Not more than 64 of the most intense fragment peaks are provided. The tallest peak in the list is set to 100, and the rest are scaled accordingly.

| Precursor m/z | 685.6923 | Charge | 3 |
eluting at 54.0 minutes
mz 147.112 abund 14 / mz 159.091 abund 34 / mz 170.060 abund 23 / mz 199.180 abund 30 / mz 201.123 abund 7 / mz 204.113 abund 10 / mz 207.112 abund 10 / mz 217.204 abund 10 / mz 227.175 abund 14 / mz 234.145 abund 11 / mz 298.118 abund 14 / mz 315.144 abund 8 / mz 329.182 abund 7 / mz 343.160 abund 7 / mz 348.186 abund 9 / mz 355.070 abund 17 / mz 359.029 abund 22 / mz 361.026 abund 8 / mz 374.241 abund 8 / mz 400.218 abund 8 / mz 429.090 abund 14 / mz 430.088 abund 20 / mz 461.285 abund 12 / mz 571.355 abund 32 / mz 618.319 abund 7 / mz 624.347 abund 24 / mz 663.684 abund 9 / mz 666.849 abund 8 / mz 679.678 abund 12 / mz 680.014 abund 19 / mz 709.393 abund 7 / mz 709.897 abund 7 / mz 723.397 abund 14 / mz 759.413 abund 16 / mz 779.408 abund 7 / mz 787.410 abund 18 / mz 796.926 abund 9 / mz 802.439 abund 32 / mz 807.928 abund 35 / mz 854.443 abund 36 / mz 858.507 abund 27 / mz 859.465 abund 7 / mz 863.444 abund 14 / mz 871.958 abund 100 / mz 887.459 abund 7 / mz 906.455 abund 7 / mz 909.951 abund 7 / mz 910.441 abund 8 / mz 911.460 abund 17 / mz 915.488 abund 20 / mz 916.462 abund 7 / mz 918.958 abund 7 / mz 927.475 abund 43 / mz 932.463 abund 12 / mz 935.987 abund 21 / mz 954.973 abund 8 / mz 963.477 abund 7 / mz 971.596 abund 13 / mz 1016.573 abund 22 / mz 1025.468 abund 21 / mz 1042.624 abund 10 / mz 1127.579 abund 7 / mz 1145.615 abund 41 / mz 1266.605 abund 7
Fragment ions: {"y1": 147.11, "y2": 234.15, "y3": 348.19, "y17^2": 906.46, "b13^2": 666.85, "b14^2": 723.40, "b15^2": 796.93, "b16^2": 854.44, "b17^2": 911.46, "b18^2": 954.97, "p-18^3": 679.68, "p-17^3": 680.01}
Best hit: SRGVVAIRDGAYSLFDNSK (high, 90%)
PTMs: none
Elemental formula: C89H143N27O29
Calculated mass: 2054.0545 Da
Bonds covered: 7 of 18
Precursor neutral mass: 2054.055 Da
Stretches of unproven order: S1-R2, G3-S13

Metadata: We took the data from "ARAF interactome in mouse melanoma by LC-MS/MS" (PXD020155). The specimen is from Mus musculus. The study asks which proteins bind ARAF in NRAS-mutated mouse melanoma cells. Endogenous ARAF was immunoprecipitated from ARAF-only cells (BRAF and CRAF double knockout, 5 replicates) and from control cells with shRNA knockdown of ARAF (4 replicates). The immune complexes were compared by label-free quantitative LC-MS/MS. The sample: strain: NRAS-mutated mouse melanoma cells; material: cultured melanoma cells; medium: HAM F-12 with 10% fetal bovine serum; extract: anti-ARAF immunoprecipitation, on-bead tryptic digest. Enzymatic digestion was performed using trypsin. Run on Q Exactive HF-X, fragmented with HCD.